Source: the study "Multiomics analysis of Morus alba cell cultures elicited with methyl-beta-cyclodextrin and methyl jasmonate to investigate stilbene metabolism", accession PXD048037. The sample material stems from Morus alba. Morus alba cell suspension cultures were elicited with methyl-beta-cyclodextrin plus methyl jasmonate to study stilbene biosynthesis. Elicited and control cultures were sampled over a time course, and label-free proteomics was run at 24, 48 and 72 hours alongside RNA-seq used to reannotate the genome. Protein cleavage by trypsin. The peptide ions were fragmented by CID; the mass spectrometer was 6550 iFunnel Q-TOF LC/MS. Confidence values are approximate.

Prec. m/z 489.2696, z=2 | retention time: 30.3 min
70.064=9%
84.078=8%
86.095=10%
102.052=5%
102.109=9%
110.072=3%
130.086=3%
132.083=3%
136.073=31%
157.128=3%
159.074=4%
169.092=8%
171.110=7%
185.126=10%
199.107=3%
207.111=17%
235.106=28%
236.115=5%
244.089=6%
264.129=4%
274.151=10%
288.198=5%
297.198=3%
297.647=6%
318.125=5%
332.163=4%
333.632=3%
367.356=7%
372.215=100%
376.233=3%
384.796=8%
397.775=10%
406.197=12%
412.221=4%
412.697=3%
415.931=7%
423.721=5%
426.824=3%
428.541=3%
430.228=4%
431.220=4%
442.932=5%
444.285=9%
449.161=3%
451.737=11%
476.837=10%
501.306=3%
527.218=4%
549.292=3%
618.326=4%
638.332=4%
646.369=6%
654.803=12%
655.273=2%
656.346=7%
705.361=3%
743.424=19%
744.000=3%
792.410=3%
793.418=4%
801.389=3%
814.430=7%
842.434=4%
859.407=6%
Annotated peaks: nothing assigned
Candidates, best first: unassigned
Neutral mass: 976.525 Da